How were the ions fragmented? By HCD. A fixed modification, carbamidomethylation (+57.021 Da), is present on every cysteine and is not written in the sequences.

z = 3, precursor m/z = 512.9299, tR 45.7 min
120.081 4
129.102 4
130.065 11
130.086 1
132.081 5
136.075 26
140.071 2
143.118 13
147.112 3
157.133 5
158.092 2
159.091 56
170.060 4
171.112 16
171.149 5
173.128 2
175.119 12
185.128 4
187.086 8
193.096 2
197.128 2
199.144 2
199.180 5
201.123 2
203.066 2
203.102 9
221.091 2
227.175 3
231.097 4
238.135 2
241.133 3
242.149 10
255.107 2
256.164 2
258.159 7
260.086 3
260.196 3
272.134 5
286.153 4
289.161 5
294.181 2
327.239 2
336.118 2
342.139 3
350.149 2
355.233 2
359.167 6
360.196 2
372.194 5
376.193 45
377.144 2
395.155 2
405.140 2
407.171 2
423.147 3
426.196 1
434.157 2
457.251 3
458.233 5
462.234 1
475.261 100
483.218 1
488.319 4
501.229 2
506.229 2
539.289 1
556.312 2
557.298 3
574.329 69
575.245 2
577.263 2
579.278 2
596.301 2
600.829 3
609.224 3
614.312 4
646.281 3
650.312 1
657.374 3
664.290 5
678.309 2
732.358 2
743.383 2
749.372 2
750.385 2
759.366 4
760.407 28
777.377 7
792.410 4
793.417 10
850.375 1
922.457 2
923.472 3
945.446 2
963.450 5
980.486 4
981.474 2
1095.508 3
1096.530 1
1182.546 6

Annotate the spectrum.
175.119: y1; 289.161: y2; 376.193: y3; 475.261: y4; 238.135: y4(2+); 574.329: y5; 760.407: y6; 923.472: y7; 462.234: y7(2+); 980.486: y8; 1095.508: y9; 1182.546: y10; 171.112: b2; 242.149: b3; 355.233: b4; 614.312: b7; 777.377: b8; 963.450: b9; 158.092: y1-17; 272.134: y2-17; 359.167: y3-17; 457.251: y4-18; 458.233: y4-17; 743.383: y6-17; 372.194: y6-17(2+); 596.301: b7-18; 759.366: b8-18; 945.446: b9-18; 143.118: a2; 327.239: a4; 157.133: internal AL-28; 171.149: internal VV-28; 173.128: internal LS-28; 185.128: internal AL; 193.096: internal GY-28; 199.144: internal VV; 201.123: internal LS; 203.066: internal SD; 221.091: internal GY; 256.164: internal AAL; 258.159: internal WV-28; 260.086: internal SDG; 286.153: internal WV; 336.118: internal DGY; 350.149: internal YW; 407.171: internal GYW; 423.147: internal SDGY; 136.075: Y immonium; 159.091: W immonium

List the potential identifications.
VAALSDGYWVVSNR
ID confidence: 99%
Other possibilities: nothing close

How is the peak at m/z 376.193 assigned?
m/z: 376.193 | Ion: y3 | Description: the last 3 residues (SNR), charge 1+